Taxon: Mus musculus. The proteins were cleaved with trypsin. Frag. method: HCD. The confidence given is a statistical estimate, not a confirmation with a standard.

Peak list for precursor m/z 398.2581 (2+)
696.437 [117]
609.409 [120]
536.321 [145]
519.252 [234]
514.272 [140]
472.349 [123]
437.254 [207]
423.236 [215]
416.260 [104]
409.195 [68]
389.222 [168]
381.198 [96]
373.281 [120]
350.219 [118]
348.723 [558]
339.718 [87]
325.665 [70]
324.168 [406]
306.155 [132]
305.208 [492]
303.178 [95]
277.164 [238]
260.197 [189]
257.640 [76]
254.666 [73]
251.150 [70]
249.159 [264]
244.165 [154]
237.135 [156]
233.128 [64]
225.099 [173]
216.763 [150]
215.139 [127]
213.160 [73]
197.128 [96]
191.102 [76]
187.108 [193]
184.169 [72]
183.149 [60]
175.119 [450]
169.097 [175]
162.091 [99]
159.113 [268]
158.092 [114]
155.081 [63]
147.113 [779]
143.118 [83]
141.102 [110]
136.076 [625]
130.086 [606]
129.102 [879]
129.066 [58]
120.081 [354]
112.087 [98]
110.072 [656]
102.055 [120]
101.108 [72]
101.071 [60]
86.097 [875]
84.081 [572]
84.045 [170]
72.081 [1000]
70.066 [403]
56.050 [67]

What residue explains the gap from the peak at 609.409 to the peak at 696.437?
A gap of 87.028 fits serine (S), residue mass 87.032.

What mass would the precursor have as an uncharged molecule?
From (m/z − 1.00728) × 2 we get 794.502 Da.

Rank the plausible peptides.
* VSHVIIK, probability 99%

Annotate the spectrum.
147.113 = y1 | 260.197 = y2 | 373.281 = y3 | 472.349 = y4 | 609.409 = y5 | 305.208 = y5++ | 696.437 = y6 | 348.723 = y6++ | 187.108 = b2 | 324.168 = b3 | 423.236 = b4 | 536.321 = b5 | 129.102 = y1-H2O | 130.086 = y1-NH3 | 339.718 = y6-H2O++ | 169.097 = b2-H2O | 306.155 = b3-H2O | 159.113 = a2 | 213.160 = internal VI | 225.099 = internal SH | 237.135 = internal HV | 350.219 = internal HVI | 437.254 = internal SHVI | 72.081 = Imm-V | 84.081 = Imm-K-NH3 | 86.097 = Imm-L/I | 101.108 = Imm-K | 110.072 = Imm-H

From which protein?
Lactase/phlorizin hydrolase (Lct, F8VPT3), residues 1096 to 1102.

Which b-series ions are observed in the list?
b2, b3, b4 and b5.